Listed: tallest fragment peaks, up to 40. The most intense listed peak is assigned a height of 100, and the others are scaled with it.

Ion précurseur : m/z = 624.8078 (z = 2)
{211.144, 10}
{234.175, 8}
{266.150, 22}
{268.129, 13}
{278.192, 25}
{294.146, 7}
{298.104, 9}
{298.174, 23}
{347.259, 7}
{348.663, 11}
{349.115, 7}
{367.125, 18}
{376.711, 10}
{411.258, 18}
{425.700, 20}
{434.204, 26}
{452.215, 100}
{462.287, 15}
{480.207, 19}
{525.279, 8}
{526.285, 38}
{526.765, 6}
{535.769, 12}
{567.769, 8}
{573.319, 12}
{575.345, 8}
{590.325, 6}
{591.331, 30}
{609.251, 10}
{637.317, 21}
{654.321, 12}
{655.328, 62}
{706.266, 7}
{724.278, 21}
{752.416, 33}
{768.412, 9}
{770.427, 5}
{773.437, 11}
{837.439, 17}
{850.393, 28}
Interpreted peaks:
278.192 y_2
348.663 y_6²⁺
850.393 y_8
425.700 y_8²⁺
752.416 y_8-H3PO4
376.711 y_8-H3PO4²⁺
268.129 b_3-H2O
Matches:
1. STPLPGPPGS(+79.97)PR(+6.02), 55%
Neutral mass: 1247.601 Da

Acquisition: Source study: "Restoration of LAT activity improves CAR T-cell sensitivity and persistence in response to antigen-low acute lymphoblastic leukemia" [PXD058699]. Taxon: Homo sapiens. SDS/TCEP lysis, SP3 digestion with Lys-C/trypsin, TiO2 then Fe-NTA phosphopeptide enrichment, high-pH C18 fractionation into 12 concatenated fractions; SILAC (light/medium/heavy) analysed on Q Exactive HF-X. Experimental condition: strain: Jurkat (CD22BBz CAR clone) co-incubated with NALM6; material: cells; time: 15 min co-incubation; extract: phosphopeptides (TiO2 and Fe-NTA enrichment); fraction: high pH fraction 6. Digestion was done with trypsin. Tandem mass spectra were obtained on Q Exactive HF-X by means of HCD fragmentation.